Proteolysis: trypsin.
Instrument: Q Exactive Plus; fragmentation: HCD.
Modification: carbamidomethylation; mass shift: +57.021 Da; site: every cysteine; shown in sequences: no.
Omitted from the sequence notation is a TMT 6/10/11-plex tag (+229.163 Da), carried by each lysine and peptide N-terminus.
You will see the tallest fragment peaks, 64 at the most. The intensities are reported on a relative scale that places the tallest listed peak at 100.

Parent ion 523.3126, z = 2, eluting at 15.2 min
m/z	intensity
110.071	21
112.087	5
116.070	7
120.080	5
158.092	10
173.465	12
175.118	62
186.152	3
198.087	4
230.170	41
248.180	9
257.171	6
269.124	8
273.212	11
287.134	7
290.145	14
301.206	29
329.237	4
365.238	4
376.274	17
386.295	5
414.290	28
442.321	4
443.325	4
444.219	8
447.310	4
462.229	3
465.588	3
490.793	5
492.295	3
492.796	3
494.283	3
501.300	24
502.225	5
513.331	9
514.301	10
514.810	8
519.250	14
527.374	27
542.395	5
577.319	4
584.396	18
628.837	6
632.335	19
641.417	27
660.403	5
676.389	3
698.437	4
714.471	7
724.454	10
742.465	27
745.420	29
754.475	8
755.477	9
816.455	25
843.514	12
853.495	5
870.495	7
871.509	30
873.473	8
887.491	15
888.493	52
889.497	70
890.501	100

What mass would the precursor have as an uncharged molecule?
1044.611 Da [(m/z − 1.00728) × 2].

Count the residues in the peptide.
Number of residues: 8.

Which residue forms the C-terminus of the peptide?
Arginine (R)

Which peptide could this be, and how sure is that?
#1 ALLGGTER - firm, 99%

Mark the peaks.
175.12: y_1, 462.23: y_4, 519.25: y_5, 632.34: y_6, 745.42: y_7, 301.21: b_1, 414.29: b_2, 527.37: b_3, 584.40: b_4, 641.42: b_5, 742.47: b_6, 871.51: b_7, 158.09: y_1-NH3, 287.13: y_2-NH3, 444.22: y_4-H2O, 502.23: y_5-NH3, 724.45: b_6-H2O, 853.50: b_7-H2O, 273.21: a_1, 386.30: a_2, 714.47: a_6, 843.51: a_7, 112.09: Imm-R-NH3, 230.17: whole tag